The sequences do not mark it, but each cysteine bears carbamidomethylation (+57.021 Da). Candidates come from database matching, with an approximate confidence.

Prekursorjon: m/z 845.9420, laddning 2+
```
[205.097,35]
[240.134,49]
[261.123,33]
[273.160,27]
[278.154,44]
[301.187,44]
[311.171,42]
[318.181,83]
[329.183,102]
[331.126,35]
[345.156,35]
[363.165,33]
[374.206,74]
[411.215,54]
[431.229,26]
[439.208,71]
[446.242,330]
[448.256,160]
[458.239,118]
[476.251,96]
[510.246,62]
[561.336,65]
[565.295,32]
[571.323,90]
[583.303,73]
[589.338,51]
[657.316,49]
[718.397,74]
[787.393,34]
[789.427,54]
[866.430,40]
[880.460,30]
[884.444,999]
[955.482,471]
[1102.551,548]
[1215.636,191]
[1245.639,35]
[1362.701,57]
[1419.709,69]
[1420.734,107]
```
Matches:
* TGIGFLFAPGFHPAMK - near certain, 99%
Calculated mass: 1689.8701 Da
Precursor mass error: -0.4 ppm
Matched intensity: 84%
Bonds covered: 9 of 15
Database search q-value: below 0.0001
Source protein: Anthranilate phosphoribosyltransferase (trpD, A0A060HDD1)
Measured neutral mass: 1689.869 Da
Residues the ladder does not order: T1-G4, G10-F11, P13-A14, M15-K16
Assignments:
278.154	y2
446.242	y4
583.303	y5
787.393	y7
884.444	y8
955.482	y9
1102.551	y10
1215.636	y11
1362.701	y12
329.183	b4
476.251	b5
589.338	b6
1245.639	b12
311.171	b4-H2O
458.239	b5-H2O
571.323	b6-H2O
718.397	b7-H2O
789.427	b8-H2O
301.187	a4
448.256	a5
561.336	a6
205.097	int GF
318.181	int IGF
439.208	int PGFH

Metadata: The specimen is from Nitrososphaera viennensis EN76. The study examines how the soil ammonia-oxidizing archaeon Nitrososphaera viennensis responds to copper limitation induced by the chelator TETA. Transcriptomics compared copper-limited and copper-replete cultures. Proteomics covered only two copper-limited cultures harvested on day 13, with no control proteomes. Sample conditions: strain: EN76; material: cells; treatment: copper limitation (TETA chelator); time: 13 days; extract: TRIzol protein extract. Digestion: trypsin. MS instrument: Q Exactive Plus. Fragment peaks have been charge-reduced to 1+ wherever their charge could be determined.